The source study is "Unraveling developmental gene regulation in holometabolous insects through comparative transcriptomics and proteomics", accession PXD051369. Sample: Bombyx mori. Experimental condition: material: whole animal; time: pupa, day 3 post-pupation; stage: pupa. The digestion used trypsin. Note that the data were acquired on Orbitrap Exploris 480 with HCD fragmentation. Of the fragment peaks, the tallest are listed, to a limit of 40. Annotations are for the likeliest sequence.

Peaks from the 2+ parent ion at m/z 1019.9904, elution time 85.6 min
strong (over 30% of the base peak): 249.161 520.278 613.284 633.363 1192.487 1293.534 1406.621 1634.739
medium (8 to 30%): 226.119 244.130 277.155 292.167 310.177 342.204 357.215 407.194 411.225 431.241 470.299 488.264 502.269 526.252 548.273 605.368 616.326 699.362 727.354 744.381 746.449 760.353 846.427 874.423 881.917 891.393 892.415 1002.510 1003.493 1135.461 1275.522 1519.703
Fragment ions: [(1293.534, "y_11"), (520.278, "b_4"), (1406.621, "y_12"), (1192.487, "y_10"), (633.363, "b_5"), (249.161, "a_2"), (1634.739, "y_14"), (613.284, "y_5"), (292.167, "y_2-H2O"), (760.353, "y_6"), (244.130, "internal KD"), (411.225, "y_3"), (881.917, "y_15^2"), (357.215, "internal KDI"), (1519.703, "y_13"), (1002.510, "b_9-NH3"), (470.299, "internal KDII"), (605.368, "a_5"), (277.155, "b_2"), (310.177, "y_2"), (407.194, "internal YKD"), (891.393, "y_7"), (746.449, "b_6"), (526.252, "y_4"), (502.269, "b_4-H2O"), (342.204, "internal DII"), (1135.461, "y_9"), (1275.522, "y_11-H2O")]
Assignment: IYKDIITGDEMFSDTYK
Confidence in the match: 99%
Calculated mass: 2037.9605 Da
Matched intensity: 83%
Cleavages seen: 13 of 16
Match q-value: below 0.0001
From protein: Translationally-controlled tumor protein homolog (Tctp, Q75VN3)
Location: 3-19